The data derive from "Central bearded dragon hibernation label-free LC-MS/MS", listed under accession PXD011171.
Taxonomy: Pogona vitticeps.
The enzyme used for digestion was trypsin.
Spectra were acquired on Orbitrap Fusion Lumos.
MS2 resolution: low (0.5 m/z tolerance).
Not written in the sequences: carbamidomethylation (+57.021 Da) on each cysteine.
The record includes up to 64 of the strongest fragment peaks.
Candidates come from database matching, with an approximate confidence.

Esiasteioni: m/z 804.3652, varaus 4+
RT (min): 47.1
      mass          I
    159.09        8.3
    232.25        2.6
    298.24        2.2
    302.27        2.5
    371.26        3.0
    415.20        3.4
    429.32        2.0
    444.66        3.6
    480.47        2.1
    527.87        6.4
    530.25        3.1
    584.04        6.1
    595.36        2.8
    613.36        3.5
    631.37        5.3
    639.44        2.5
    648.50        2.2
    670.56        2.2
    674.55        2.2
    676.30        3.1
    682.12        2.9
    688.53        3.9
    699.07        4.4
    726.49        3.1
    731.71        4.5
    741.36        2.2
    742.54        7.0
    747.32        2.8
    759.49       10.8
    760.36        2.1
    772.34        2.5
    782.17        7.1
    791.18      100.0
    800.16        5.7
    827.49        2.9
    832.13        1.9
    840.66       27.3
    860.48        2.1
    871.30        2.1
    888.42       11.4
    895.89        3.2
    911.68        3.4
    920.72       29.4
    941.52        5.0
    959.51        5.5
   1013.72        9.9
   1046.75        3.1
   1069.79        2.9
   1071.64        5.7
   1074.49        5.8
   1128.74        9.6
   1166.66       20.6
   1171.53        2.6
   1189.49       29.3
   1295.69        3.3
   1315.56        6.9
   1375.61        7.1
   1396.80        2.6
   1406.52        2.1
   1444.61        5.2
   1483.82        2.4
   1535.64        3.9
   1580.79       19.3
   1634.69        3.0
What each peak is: 639.44 = y5; 726.49 = y6 +S; 827.49 = y7 +T; 941.52 = y8 +N; 1166.66 = y10 +PK; 584.04 = y10 2+; 1295.69 = y11 +E; 648.50 = y11 2+; 1396.80 = y12 +T; 699.07 = y12 2+; 1483.82 = y13 +S; 742.54 = y13 2+; 1580.79 = y14 +P; 791.18 = y14 2+; 840.66 = y15 2+ +V; 920.72 = y16 2+ +C; 1013.72 = y17 2+ +W; 429.32 = b3 +HYQ; 530.25 = b4 +T; 631.37 = b5 +T; 888.42 = b7 +QE; 959.51 = b8 +A; 1074.49 = b9 +D; 1189.49 = b10 +D; 595.36 = b10 2+; 1375.61 = b11 +W; 1535.64 = b12 +C; 1634.69 = b13 +V; 613.36 = b5-H2O; 741.36 = b6-H2O; 871.30 = b7-NH3; 1171.53 = b10-H2O; 860.48 = a7; 759.49 = b6 or b12-H2O 2+; 1128.74 = y19 2+ or b19-H2O 2+; 159.09 = Imm-W
Best hit: HYQTTQEADDWCVPSTEPKNTSTYRVT
How sure: almost certain
Theoretical neutral mass: 3213.4309 Da
Precursor error: +0.2 ppm
Share of listed intensity explained: 79%
Bonds covered: 18 of 26
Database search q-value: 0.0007
Taxon: Pogona vitticeps
Observed mass: 3213.432 Da